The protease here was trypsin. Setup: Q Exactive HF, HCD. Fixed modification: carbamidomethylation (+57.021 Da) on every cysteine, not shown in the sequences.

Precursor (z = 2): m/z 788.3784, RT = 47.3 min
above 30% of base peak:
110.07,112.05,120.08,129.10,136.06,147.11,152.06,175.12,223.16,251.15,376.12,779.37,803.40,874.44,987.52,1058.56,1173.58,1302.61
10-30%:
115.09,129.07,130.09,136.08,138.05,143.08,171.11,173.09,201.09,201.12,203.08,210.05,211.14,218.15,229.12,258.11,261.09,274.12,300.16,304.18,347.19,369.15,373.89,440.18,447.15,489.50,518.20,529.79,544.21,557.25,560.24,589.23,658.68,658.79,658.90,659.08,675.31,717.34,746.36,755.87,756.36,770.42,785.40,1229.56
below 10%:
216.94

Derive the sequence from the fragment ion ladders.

A precursor at m/z 788.3784 with charge 2+ means a neutral mass of 1574.742 Da.

In the y series, reading runs from the C-terminus and begins at water plus a proton (19.018):
y1 147.11: +128.09 = K
y3 347.19: +200.08 = possibly A + E (order not shown)
y(n) 803.40: +456.21 = an unread stretch
y(n) 874.44: +71.04 = A
y(n) 987.52: +113.08 = L/I
y(n) 1058.56: +71.04 = A
y(n) 1173.58: +115.02 = D
y(n) 1302.61: +129.03 = E
From the final y ion to the whole peptide (MH+): 273.14 = an unread stretch

b series, N-terminal residue first, counted from a proton (1.007):
b2 143.08: +142.07 = maybe A + A
b3 274.12: +131.04 = M
b5 518.20: +244.08 = possibly D + E, or M(+15.99) + P (order not shown)
b6 589.23: +71.03 = A
b(n) 1229.56: +640.33 = an unread stretch
Interval from the last b ion to the full peptide (MH+ less H2O): 328.18 = an unread stretch

Partial sequence: (142.07 Da)MEDALA(456.21 Da)(200.08 Da)K. L = Leu or Ile.

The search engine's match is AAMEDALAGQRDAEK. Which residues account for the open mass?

AA accounts for the 142.07 gap (calc. 142.074).
GQRD accounts for the 456.21 gap (calc. 456.208).
AE accounts for the 200.08 gap (calc. 200.080).
Total: 1574.736 Da calculated, 1574.742 Da from the precursor.

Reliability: very strong, 98%
Explained peaks: [(115.09, "a2+"), (129.07, "internal AG"), (129.10, "y1-H2O+"), (130.09, "y1-NH3+"), (143.08, "b2+"), (147.11, "y1+"), (173.09, "internal AE-CO"), (201.09, "internal AE"), (203.08, "internal AM"), (261.09, "internal ME"), (274.12, "b3+"), (300.16, "internal DAL"), (347.19, "y3+"), (376.12, "internal MED"), (447.15, "internal AMED"), (518.20, "b5+"), (529.79, "y10++"), (589.23, "b6+"), (717.34, "y13++"), (779.37, "parent-H2O++"), (785.40, "y7-H2O+"), (803.40, "y7+"), (874.44, "y8+"), (987.52, "y9+"), (1058.56, "y10+"), (1173.58, "y11+"), (1229.56, "b12+"), (1302.61, "y12+")]